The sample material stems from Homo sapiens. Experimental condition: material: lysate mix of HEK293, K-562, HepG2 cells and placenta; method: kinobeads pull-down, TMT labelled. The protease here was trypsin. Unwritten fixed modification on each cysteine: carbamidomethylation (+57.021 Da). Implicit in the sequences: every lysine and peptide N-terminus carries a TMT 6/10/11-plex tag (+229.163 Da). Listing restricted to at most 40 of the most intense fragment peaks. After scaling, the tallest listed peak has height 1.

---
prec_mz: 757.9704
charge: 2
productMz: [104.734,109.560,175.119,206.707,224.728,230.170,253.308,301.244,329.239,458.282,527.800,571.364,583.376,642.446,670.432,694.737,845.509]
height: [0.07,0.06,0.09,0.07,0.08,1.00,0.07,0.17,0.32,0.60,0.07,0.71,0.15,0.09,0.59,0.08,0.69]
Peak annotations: 230.170 tag ion, 301.244 a1+, 329.239 b1+, 458.282 b2+, 571.364 b3+, 583.376 PAGK internal, 670.432 b4+, 845.509 y6+
Best match: VELVPAGKPF (prob. 0.75)